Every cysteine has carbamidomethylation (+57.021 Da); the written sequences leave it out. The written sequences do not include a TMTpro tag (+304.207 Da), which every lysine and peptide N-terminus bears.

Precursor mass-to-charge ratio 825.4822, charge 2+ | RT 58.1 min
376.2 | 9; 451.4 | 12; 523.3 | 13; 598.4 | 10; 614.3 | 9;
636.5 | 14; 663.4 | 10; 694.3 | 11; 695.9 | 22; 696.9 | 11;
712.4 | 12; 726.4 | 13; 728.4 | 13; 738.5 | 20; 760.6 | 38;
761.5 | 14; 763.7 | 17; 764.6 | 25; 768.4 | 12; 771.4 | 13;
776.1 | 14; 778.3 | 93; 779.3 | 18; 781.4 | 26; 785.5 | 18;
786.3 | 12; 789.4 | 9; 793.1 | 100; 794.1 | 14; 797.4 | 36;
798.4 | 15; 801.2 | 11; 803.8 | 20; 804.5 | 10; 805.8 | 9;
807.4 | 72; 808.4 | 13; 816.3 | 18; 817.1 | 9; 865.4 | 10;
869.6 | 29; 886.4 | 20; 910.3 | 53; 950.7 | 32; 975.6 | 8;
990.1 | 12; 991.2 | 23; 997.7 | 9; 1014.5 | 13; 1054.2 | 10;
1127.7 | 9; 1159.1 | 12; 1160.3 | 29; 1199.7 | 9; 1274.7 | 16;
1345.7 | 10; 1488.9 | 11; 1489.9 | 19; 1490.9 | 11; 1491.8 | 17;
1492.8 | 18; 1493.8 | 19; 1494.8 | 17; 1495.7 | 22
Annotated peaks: 451.4 y1, 614.3 y2, 728.4 y3, 785.5 y4, 886.4 y5, 1014.5 y6, 1127.7 y7, 1274.7 y8, 376.2 b1, 523.3 b2, 636.5 b3, 764.6 b4, 865.4 b5, 1199.7 b8
Best hit: AFLQTGNYK (high)
PTMs: only the fixed ones; Molecular formula: C64[13C]14H122N14[15N]4O20; Mass error: +3.9 ppm; Share of listed intensity explained: 15%; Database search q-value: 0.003; Protein match: Leucine-rich PPR motif-containing protein, mitochondrial (LRPPRC, P42704); Location: 897-905; Measured neutral mass: 1648.950 Da; Cleavage: one end was not made by the enzyme; Stretches of unproven order: none

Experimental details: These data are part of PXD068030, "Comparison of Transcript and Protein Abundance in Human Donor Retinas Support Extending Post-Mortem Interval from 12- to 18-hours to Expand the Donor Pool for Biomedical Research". Sample organism: Homo sapiens. The sample: material: retina (macular punch inferior to fovea); mixed in multiplex: post-mortem interval 12 h and 18 h, 7 donors; fraction: high pH fraction 34% acetonitrile. enzyme=trypsin. Measured on Orbitrap Eclipse (CID). The fragment scans are low resolution (about ±0.5 m/z).